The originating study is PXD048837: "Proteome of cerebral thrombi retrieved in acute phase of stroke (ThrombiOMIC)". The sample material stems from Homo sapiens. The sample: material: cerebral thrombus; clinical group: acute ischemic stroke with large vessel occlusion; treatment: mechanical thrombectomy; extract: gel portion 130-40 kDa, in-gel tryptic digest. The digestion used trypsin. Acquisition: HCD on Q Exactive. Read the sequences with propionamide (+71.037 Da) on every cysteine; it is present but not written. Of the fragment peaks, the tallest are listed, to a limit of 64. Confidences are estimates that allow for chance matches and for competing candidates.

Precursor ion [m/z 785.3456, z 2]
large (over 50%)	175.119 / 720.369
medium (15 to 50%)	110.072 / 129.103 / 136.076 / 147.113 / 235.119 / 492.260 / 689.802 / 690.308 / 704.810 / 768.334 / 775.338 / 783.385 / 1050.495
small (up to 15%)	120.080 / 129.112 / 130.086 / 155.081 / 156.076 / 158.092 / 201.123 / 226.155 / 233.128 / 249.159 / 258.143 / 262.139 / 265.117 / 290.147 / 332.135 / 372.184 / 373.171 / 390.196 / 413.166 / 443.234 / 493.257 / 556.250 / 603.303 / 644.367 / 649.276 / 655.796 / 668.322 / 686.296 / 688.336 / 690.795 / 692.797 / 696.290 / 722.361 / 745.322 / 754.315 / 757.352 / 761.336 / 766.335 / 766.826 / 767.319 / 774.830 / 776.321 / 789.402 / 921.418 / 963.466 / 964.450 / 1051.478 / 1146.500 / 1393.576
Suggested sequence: DSGPYSCSVNVQDK
Probability: 99%
Mods: only the fixed ones
Formula: C64H100N18O26S
Calculated monoisotopic mass: 1568.6777 Da
Precursor error: -0.7 ppm
Matched intensity: 22%
Backbone bonds with an ion: 8 of 13
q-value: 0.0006
Taxon: Homo sapiens
Neutral mass: 1568.677 Da
Order not shown by the fragments: D1-G3, P4-Y5, S8-V9, N10-V11
Matched peaks: y1 = 147.113 | y2 = 262.139 | y3 = 390.196 | y5 = 603.303 | y7 = 789.402 | y8 = 963.466 | y9 = 1050.495 | y11++ = 655.796 | y1-H2O = 129.103 | y1-NH3 = 130.086 | y3-H2O = 372.184 | y3-NH3 = 373.171 | immonium Y = 136.076